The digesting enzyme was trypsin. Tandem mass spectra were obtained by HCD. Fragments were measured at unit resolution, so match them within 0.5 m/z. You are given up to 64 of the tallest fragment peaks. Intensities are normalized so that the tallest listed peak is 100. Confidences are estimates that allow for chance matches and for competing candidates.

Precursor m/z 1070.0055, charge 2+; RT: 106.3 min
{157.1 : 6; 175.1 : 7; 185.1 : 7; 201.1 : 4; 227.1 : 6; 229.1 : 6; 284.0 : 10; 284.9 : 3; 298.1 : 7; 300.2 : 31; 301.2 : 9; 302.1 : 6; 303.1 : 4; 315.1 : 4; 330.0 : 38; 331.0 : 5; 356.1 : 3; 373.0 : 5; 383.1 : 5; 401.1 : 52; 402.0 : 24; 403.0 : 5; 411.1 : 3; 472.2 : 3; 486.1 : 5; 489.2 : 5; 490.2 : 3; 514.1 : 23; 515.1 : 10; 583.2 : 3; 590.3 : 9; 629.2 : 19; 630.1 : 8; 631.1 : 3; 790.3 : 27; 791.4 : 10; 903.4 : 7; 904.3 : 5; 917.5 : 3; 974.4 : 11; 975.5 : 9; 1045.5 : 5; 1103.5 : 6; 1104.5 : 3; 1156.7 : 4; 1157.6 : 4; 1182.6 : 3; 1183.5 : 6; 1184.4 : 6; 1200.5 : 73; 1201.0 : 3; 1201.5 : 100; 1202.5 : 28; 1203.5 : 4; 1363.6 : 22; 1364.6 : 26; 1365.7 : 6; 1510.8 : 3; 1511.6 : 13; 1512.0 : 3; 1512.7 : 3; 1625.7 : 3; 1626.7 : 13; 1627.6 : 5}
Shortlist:
1. C(+39.99)WALDFYPEAISLTWQR (moderate)
Assigned peaks:
{157.1 : 6 y1-H2O; 175.1 : 7 y1; 185.1 : 7 none; 201.1 : 4 none; 227.1 : 6 none; 229.1 : 6 none; 284.0 : 10 none; 284.9 : 3 none; 298.1 : 7 none; 300.2 : 31 none; 301.2 : 9 none; 302.1 : 6 none; 303.1 : 4 y2; 315.1 : 4 none; 330.0 : 38 b2; 331.0 : 5 none; 356.1 : 3 none; 373.0 : 5 a3; 383.1 : 5 b3-H2O; 401.1 : 52 b3; 402.0 : 24 none; 403.0 : 5 none; 411.1 : 3 none; 472.2 : 3 y3-NH3; 486.1 : 5 a4; 489.2 : 5 y3; 490.2 : 3 none; 514.1 : 23 b4; 515.1 : 10 b4 13C; 583.2 : 3 none; 590.3 : 9 y4; 629.2 : 19 b5; 630.1 : 8 b5 13C; 631.1 : 3 none; 790.3 : 27 y6; 791.4 : 10 y6 13C; 903.4 : 7 y7; 904.3 : 5 none; 917.5 : 3 none; 974.4 : 11 y8; 975.5 : 9 none; 1045.5 : 5 none; 1103.5 : 6 y9; 1104.5 : 3 y9 13C; 1156.7 : 4 none; 1157.6 : 4 none; 1182.6 : 3 y10-H2O; 1183.5 : 6 y10-NH3; 1184.4 : 6 y10-NH3 13C; 1200.5 : 73 y10; 1201.0 : 3 none; 1201.5 : 100 none; 1202.5 : 28 none; 1203.5 : 4 none; 1363.6 : 22 y11; 1364.6 : 26 none; 1365.7 : 6 none; 1510.8 : 3 y12; 1511.6 : 13 none; 1512.0 : 3 none; 1512.7 : 3 none; 1625.7 : 3 y13; 1626.7 : 13 none; 1627.6 : 5 none}